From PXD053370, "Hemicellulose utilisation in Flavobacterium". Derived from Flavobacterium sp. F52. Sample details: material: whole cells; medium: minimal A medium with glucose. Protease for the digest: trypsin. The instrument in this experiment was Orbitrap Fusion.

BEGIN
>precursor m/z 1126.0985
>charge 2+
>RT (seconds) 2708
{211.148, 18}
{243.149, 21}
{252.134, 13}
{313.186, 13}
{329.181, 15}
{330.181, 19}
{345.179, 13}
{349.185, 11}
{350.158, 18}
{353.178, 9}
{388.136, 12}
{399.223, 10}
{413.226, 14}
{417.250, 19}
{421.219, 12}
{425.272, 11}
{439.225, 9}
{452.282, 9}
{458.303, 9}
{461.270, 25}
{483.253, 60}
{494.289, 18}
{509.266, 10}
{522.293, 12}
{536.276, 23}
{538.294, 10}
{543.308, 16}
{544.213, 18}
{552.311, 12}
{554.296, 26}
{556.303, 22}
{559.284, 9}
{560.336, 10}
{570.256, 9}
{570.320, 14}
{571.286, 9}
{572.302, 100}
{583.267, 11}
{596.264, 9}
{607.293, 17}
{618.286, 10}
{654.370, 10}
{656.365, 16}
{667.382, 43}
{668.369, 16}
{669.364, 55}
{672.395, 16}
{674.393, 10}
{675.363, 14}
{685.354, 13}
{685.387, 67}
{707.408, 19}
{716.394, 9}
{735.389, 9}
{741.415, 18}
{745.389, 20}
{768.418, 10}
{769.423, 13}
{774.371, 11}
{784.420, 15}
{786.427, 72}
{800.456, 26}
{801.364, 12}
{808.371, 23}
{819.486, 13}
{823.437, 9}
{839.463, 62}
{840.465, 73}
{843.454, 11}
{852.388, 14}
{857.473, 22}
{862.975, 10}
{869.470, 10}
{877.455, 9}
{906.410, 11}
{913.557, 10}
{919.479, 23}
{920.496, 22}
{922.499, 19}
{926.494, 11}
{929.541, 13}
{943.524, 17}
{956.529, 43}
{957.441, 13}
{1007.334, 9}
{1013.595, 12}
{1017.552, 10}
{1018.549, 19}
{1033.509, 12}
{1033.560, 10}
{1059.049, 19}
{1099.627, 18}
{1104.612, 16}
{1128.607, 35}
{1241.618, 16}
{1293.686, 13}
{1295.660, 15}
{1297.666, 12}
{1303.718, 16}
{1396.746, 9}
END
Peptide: NTITAAITAVGGYVPDFVLSNK
Est. probability: 0.98
Lower-ranked matches: n/a
PTMs: none
Elemental formula: C102H163N25O32
Monoisotopic mass: 2250.1896 Da
Precursor error: -3.2 ppm
Explained intensity: 41%
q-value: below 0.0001
Neutral mass: 2250.182 Da
What each peak is:
461.270  y4
560.336  y5 +V
707.408  y6 +F
919.479  y8 +PD
1018.549  y9 +V
1295.660  y12 +GGY
840.465  y16++
329.181  b3 +NTI
572.302  b6 +TAA
685.387  b7 +I
786.427  b8 +T
857.473  b9 +A
956.529  b10 +V
330.181  y3-H2O
543.308  y5-NH3
483.253  b5-H2O
554.296  b6-H2O
667.382  b7-H2O
668.369  b7-NH3
768.418  b8-H2O
769.423  b8-NH3
839.463  b9-H2O